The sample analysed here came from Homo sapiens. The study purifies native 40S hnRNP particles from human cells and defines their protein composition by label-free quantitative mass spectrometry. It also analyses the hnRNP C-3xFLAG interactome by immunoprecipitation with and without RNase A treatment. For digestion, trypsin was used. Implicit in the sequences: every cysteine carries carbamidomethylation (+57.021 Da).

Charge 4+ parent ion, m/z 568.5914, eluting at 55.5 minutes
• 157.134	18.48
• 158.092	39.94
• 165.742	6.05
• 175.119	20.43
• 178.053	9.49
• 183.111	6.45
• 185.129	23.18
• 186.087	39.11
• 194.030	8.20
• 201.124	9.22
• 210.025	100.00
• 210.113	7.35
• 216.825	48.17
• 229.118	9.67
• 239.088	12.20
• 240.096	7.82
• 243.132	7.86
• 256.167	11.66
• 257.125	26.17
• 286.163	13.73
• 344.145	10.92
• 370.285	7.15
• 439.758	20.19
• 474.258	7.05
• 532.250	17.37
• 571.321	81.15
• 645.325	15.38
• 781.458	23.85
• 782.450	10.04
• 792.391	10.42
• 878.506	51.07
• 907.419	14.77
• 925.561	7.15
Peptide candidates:
1) NAAIAVLEELKKLPPLPAVER, good
Chemical formula: C104H179N27O29; Precursor mass error: +0.1 ppm; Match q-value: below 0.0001; Measured neutral mass: 2270.336 Da; Order not shown by the fragments: N1-A2, I4-E8, E9-L13, P15-L16, P17-E20
Assigned peaks: 571.321 is y5 | 878.506 is y8 | 158.092 is a2 | 186.087 is b2 | 257.125 is b3 | 781.458 is y7 | 185.129 is int AI | 175.119 is y1 | 439.758 is y8^2+ | 157.134 is int AI-CO | 286.163 is y5^2+ | 256.167 is int AAI | 782.450 is b8 | 229.118 is int VE | 201.124 is int VE-CO | 243.132 is int LE | 240.096 is b3-NH3